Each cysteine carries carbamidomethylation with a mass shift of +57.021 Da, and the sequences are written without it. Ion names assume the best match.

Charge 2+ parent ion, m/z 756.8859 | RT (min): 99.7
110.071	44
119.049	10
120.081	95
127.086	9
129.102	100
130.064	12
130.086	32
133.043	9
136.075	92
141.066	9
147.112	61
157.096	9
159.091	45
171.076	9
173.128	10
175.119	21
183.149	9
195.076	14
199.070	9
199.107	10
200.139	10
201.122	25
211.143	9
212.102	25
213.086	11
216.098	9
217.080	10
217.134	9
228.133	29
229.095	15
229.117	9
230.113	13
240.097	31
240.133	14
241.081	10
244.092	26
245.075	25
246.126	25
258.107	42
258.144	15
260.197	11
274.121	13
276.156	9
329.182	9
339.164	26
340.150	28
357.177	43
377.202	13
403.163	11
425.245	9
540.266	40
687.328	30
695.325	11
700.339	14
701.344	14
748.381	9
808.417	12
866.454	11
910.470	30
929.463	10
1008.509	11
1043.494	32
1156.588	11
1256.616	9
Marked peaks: 147.112 -> y1; 276.156 -> y2; 377.202 -> y3; 540.266 -> y4; 687.328 -> y5; 929.463 -> y7; 1043.494 -> y8; 1156.588 -> y9; 258.107 -> b2; 357.177 -> b3; 129.102 -> y1-18; 130.086 -> y1-17; 258.144 -> y2-18; 240.097 -> b2-18; 241.081 -> b2-17; 339.164 -> b3-18; 340.150 -> b3-17; 695.325 -> b6-18; 808.417 -> b7-18; 230.113 -> a2; 329.182 -> a3; 200.139 -> int. IN-28; 201.122 -> int. EV-28; 216.098 -> int. NE-28; 228.133 -> int. IN; 229.117 -> int. EV; 244.092 -> int. NE; 120.081 -> imm. F; 136.075 -> imm. Y
Sequence: QEVINELFYTEK
How sure: 99%
Modifications: none
Molecular formula: C69H105N15O23
Error: +4.3 ppm
Explained intensity: 63%
Backbone bonds with an ion: 9 of 11
Source protein: ARHGEF12 (MEDL_16250, A0A8S3R9B0)
Location: 868-879
Species: Mytilus edulis
Neutral mass: 1511.757 Da
Order not fixed by the main ion series: Q1-E2, E6-L7

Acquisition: The sample was obtained from Mytilus edulis. Recorded for this sample: material: digestive gland mitochondria; extract: phosphoprotein enrichment; treatment: hypoxia-reoxygenation (10 min anoxia, 15 min reoxygenation). Cleavage enzyme: trypsin. Measured on Q Exactive.